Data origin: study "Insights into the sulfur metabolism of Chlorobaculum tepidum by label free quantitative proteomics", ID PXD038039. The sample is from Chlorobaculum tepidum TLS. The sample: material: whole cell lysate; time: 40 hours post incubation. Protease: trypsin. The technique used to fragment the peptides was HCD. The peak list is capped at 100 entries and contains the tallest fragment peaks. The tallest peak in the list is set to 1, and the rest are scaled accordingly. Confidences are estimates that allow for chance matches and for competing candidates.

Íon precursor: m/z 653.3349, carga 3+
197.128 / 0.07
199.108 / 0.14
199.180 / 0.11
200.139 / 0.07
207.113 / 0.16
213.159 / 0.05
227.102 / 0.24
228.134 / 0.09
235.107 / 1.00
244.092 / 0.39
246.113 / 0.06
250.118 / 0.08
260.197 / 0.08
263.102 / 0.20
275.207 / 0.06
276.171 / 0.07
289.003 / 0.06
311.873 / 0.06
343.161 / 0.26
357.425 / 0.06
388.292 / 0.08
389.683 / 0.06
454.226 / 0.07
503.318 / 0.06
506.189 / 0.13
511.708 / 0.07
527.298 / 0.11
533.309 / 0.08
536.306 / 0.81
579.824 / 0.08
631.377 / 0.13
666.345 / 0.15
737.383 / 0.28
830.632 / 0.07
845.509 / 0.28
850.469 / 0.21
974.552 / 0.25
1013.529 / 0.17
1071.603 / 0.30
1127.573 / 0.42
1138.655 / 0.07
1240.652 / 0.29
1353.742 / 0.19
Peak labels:
  200.139 QV-28 internal
  213.159 VI internal
  228.134 QV internal
  235.107 a2
  244.092 DQ internal
  263.102 b2
  275.207 y2
  276.171 FK internal
  343.161 DQV internal
  506.189 b4
  533.309 y4-18
  666.345 y5
  737.383 y6
  850.469 y7
  1013.529 y8
  1127.573 y9
  1240.652 y10
  1353.742 y11
ID: DFDQVIINYLADEFKK [near certain, 99%]
Modifications: none; Monoisotopic mass: 1956.9833 Da; Mass error: -0.2 ppm; Cleavages seen: 10 of 15; Taxon: Chlorobaculum tepidum; Neutral mass: 1956.983 Da; Cleavage: one end was not made by the enzyme; Order not shown by the fragments: D1-F2, D3-Q4, D12-F14